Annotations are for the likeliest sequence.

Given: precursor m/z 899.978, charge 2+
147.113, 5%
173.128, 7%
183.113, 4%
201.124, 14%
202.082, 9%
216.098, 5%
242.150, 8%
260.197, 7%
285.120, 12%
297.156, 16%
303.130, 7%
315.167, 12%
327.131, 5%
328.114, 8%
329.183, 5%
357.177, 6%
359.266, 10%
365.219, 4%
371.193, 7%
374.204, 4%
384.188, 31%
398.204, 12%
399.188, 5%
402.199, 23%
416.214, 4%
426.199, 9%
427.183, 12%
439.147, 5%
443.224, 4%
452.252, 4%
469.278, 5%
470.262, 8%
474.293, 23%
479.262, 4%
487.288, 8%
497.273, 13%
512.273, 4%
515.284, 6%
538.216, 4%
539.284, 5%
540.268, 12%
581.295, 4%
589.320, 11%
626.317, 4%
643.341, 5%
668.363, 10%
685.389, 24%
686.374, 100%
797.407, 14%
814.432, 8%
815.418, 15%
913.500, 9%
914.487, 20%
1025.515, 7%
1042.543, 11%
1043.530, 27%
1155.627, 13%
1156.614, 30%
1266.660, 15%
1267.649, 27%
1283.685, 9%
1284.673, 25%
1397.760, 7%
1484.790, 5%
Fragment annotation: 147.113 [y1+], 260.197 [y2+], 359.266 [y3+], 474.293 [y4+], 589.320 [y5+], 686.374 [y6+], 815.418 [y7+], 914.487 [y8+], 1043.530 [y9+], 1156.614 [y10+], 1284.673 [y11+], 1397.760 [y12+], 1484.790 [y13+], 201.124 [b2+], 315.167 [b3+], 402.199 [b4+], 515.284 [b5+], 643.341 [b6+], 668.363 [y6-H2O+], 797.407 [y7-H2O+], 1025.515 [y9-H2O+], 1266.660 [y11-H2O+], 1267.649 [y11-NH3+], 183.113 [b2-H2O+], 297.156 [b3-H2O+], 384.188 [b4-H2O+], 497.273 [b5-H2O+], 626.317 [b6-NH3+], 173.128 [a2+], 374.204 [a4+], 487.288 [a5+], 202.082 [int NS], 216.098 [int TN], 242.150 [int IQ], 285.120 [int TNS-H2O], 303.130 [int TNS], 328.114 [int PN(+0.98)D], 329.183 [int SIQ], 371.193 [int QLE], 416.214 [int TNSI], 427.183 [int PN(+0.98)DV], 443.224 [int NSIQ], 470.262 [int QLEV], 540.268 [int PN(+0.98)DVI]
Sequence: VTNSIQLEVEPN(+0.98)DVIK, 99%
Formula: C78H131N19O29
Calculated mass: 1797.9360 Da
Cleavages seen: 14 of 15
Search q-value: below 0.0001
Measured neutral mass: 1797.941 Da
Order not shown by the fragments: V1-T2

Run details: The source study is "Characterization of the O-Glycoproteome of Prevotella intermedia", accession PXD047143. The specimen is from Prevotella intermedia ATCC 25611 = DSM 20706. Sample details: strain: ATCC 25611. The protease used was trypsin. The mass spectrometer used for acquisition was Orbitrap Fusion Lumos.